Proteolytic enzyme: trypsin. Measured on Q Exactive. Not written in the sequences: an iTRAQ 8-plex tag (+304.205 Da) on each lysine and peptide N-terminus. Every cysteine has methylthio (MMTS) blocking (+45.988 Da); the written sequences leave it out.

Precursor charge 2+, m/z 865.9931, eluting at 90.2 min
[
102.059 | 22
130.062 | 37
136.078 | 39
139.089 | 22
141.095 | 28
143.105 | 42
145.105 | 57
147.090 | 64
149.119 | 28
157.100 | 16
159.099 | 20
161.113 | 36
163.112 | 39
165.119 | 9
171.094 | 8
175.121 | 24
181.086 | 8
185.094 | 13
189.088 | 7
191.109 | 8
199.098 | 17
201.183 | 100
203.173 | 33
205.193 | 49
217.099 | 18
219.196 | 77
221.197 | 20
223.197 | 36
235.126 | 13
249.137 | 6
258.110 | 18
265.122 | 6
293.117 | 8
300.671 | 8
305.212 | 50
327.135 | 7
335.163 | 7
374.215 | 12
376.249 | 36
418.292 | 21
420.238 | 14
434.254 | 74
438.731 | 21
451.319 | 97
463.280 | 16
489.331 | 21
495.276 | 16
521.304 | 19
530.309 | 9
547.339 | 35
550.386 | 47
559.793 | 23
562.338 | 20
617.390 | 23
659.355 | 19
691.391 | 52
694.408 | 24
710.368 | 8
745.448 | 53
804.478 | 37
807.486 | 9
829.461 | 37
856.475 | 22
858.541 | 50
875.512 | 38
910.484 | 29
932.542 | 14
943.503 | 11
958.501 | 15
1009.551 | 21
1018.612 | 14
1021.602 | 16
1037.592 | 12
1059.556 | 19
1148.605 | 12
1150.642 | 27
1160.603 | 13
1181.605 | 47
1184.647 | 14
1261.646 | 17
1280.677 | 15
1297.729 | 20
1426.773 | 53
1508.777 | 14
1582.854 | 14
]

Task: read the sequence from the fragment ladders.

Neutral precursor mass: 1729.972 Da, from m/z 865.9931 at charge 2+.

The y series goes from the C-terminus, and its starting value is water plus a proton (19.018):
y1 451.319: +432.301 = K(+304.21)
y2 550.386: +99.067 = V
y ion 1184.647: +634.261 = an unread stretch
y ion 1297.729: +113.082 = L/I
Remaining mass between the last y ion and MH+: 433.25 = E with the terminal +304.21

b series (read from the N-terminus; start 1.007, a proton):
b1 434.254: +433.247 = E with the terminal +304.21
b2 547.339: +113.085 = L/I
b3 694.408: +147.069 = F
b5 910.484: +216.076 = a gap, perhaps D + T, or E + S
b6 1009.551: +99.067 = V
b8 1181.605: +172.054 = a gap, perhaps D + G
b9 1280.677: +99.072 = V
The whole peptide (MH+ - H2O) lies 432.29 above the last b ion, matching K(+304.21)

These steps get as far as ELF[216.076]V[172.054]VK, leaving the gaps open. Each L may be isoleucine.

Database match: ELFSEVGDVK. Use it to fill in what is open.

The gap of 216.076 is SE, calculated 216.075.
The gap of 172.054 is GD, calculated 172.048.
The peptide's calculated mass is 1729.971 Da.

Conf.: 0.99
Peak labels: 305.21 = whole tag, 434.25 = b1, 451.32 = y1, 547.34 = b2, 550.39 = y2, 694.41 = b3, 804.48 = y5-NH3, 910.48 = b5, 932.54 = y6-H2O, 1009.55 = b6, 1181.61 = b8, 1184.65 = y8, 1280.68 = b9, 1297.73 = y9